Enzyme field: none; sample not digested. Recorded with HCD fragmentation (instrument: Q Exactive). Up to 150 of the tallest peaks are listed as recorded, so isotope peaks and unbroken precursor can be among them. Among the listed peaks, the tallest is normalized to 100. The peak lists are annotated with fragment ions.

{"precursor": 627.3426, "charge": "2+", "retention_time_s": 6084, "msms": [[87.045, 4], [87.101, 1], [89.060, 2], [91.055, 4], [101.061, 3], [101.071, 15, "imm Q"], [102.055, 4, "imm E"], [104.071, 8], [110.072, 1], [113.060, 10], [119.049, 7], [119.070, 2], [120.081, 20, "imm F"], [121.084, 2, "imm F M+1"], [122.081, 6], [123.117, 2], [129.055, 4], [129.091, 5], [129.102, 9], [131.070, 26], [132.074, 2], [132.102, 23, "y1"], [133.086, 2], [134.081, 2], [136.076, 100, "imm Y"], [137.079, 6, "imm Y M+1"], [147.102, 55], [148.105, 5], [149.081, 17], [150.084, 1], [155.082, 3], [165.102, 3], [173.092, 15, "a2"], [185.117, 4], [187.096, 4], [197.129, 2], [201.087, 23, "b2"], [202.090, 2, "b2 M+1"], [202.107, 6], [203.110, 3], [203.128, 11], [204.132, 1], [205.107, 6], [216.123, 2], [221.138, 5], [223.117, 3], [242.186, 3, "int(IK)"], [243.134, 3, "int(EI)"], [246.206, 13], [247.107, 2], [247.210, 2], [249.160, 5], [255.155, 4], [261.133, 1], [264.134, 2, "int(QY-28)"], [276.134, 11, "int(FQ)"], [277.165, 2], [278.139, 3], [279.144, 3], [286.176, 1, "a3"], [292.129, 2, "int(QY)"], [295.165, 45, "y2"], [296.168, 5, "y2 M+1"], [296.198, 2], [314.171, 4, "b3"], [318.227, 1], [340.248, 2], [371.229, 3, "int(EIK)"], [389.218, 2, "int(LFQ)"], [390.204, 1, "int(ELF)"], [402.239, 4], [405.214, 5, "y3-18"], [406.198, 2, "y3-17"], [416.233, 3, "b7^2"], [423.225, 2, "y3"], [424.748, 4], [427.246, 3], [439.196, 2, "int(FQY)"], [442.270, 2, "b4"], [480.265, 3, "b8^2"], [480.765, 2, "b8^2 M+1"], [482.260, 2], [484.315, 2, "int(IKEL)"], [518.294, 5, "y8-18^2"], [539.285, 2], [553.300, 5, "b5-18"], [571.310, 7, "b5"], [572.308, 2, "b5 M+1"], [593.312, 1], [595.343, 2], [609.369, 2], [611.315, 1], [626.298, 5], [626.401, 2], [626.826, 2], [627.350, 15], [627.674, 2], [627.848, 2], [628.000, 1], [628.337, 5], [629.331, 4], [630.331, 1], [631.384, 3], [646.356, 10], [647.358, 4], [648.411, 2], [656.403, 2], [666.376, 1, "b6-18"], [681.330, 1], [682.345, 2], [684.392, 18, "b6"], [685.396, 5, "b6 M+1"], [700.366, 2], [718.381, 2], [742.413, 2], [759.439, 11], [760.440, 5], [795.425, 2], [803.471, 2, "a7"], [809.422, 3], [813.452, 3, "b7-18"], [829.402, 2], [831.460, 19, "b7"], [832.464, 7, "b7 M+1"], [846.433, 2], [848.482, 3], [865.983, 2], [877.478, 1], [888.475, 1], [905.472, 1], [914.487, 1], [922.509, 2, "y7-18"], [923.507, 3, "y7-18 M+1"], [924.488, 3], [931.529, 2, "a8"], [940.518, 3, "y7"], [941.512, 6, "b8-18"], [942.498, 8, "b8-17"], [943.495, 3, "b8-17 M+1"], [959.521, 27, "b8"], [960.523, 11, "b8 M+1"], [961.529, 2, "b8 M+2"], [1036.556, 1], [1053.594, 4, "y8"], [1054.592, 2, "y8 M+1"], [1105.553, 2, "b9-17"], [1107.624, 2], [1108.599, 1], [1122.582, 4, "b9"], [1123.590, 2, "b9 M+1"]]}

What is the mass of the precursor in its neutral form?
1252.671 Da, where the mass equals 2 times (m/z − 1.00728).

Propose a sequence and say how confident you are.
{"AEIKELFQYI": "near certain"}

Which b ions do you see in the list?
b2, b3, b4, b5, b6, b7, b8 and b9.

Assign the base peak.
m/z 136.076, ion imm Y, the immonium ion of tyrosine.